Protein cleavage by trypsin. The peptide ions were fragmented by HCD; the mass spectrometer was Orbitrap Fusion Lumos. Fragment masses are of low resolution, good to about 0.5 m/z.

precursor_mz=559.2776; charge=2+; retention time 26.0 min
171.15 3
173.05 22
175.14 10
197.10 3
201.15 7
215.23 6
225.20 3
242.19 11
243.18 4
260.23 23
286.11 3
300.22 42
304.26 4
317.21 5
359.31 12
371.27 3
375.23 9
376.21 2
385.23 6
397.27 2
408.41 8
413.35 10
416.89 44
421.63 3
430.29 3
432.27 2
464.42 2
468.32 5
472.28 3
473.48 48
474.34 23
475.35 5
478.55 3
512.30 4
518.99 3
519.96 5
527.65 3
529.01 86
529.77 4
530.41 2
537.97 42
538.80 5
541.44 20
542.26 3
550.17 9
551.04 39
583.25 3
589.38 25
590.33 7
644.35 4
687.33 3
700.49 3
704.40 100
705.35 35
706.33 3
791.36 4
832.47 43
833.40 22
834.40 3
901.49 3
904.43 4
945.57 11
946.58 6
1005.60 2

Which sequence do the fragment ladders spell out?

The neutral mass of the precursor (m/z 559.2776, 2+) is 1116.541 Da.

y series, reading in from the C-terminus, initial value water plus a proton (19.018):
y1 175.14: +156.12 = R
y2 304.26: +129.12 = E
y3 375.23: +70.97 = A
y4 474.34: +99.11 = V
y5 589.38: +115.04 = D
y6 704.40: +115.02 = D
y7 832.47: +128.07 = K/Q
y8 945.57: +113.10 = L/I
Step from the last y ion to MH+: 171.98 = perhaps A + T, or D + G (order unknown)

We read the b series from the N-terminus, starting from a proton (1.007):
b ion 173.05: +172.04 = perhaps A + T, or D + G (order unknown)
b ion 644.35: +471.30 = a stretch of undetermined residues

Together the steps give <gap 172.04>L(K/Q)DDVAER, with each open stretch written as its mass. Each L may be isoleucine.

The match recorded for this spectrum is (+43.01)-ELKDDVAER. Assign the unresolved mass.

(+43.01)-E weighs 172.048, for the gap of 172.04.
Calculated mass 1116.541 Da; observed 1116.541 Da.

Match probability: 85%
Explained peaks: b1 = 173.05, y1 = 175.14, y2 = 304.26, y3 = 375.23, y3+i = 376.21, b3-NH3 = 397.27, y7^2 = 416.89, y8^2 = 473.48, y4 = 474.34, y4+i = 475.35, b4-NH3 = 512.30, p-H2O^2 = 550.17, y5 = 589.38, y5+i = 590.33, b5 = 644.35, y6-NH3 = 687.33, y6 = 704.40, y6+i = 705.35, y7 = 832.47, y7+i = 833.40, y8 = 945.57, y8+i = 946.58